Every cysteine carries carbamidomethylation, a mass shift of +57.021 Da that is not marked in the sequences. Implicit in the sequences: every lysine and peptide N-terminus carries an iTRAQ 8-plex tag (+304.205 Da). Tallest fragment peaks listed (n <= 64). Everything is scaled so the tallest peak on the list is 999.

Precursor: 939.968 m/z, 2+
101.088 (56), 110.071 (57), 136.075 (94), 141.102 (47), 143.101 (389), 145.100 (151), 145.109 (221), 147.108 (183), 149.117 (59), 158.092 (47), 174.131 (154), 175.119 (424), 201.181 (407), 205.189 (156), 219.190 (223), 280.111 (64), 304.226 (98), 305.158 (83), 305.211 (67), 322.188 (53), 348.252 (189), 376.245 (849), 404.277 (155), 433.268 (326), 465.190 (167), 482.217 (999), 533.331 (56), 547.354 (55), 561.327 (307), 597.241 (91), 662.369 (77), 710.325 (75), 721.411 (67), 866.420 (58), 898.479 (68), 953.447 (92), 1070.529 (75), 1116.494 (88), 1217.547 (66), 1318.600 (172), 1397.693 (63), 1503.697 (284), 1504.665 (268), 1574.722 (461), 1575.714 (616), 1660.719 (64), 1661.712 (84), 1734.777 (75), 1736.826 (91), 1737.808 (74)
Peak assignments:
* 136.075 = Y immonium
* 158.092 = y1-NH3
* 175.119 = y1
* 305.158 = y2-NH3
* 305.211 = intact tag
* 322.188 = y2
* 348.252 = a1
* 376.245 = b1
* 433.268 = b2
* 465.190 = y3-NH3
* 482.217 = y3
* 533.331 = a3
* 561.327 = b3
* 597.241 = y4
* 662.369 = b4
* 710.325 = y5
* 866.420 = y7
* 953.447 = y8
* 1070.529 = b8
* 1116.494 = y9
* 1217.547 = y10
* 1318.600 = y11
* 1397.693 = b11
* 1503.697 = y13
Candidate: AGQTTYSGVIDCFR
P(correct): 99%
Modifications: only the fixed ones
Calculated monoisotopic mass: 1877.9249 Da
Matched intensity: 52%
Neutral mass: 1877.921 Da
Order not fixed by the main ion series: none

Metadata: The protease used was trypsin. Spectrometer: Q Exactive.